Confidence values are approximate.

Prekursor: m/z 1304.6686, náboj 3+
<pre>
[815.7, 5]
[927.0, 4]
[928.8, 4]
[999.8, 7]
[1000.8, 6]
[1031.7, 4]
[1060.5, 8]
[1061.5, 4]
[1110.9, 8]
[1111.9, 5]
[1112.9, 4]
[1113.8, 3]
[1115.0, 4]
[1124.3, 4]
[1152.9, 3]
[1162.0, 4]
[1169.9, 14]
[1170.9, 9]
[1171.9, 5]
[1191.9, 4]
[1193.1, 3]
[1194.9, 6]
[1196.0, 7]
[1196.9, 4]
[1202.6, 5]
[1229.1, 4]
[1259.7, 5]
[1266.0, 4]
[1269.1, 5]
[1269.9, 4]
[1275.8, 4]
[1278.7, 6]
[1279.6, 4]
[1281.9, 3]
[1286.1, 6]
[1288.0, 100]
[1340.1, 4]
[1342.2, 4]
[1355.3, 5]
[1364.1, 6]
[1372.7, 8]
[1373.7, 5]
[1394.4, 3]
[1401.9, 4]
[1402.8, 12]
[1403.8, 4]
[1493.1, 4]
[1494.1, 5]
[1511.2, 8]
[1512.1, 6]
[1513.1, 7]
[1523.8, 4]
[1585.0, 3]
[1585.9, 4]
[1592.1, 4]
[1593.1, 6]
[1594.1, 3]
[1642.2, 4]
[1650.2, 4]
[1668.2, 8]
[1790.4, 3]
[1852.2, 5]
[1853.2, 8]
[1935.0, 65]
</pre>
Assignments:
815.7 → y8
928.8 → y9
999.8 → y10
1169.9 → y12
1269.1 → y13
1340.1 → y14
1511.2 → y16
1852.2 → y20
1060.5 → y23++
1593.1 → y17-NH3
1170.9 → y12 isotope
1269.9 → y13 isotope
1512.1 → y16 isotope
1594.1 → y17-NH3 isotope
Call: TPGHPENFETPGVEVTTGPLGQGVGNAVGLALAEANLAAR 0.90
Modifications: none
Molecular formula: C170H271N49O57
Explained intensity: 18%
Bonds covered: 9 of 39
Precursor neutral mass: 3910.984 Da
Order not shown by the fragments: T1-T17, G18-L20, G21-V24, G25-N26, G29-L30, A33-R40

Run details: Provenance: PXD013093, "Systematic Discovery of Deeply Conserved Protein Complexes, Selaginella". This one is from Selaginella moellendorffii. The proteins were cleaved with trypsin. Instrument of acquisition: Orbitrap Fusion Lumos. The fragment scans are low resolution (about ±0.5 m/z).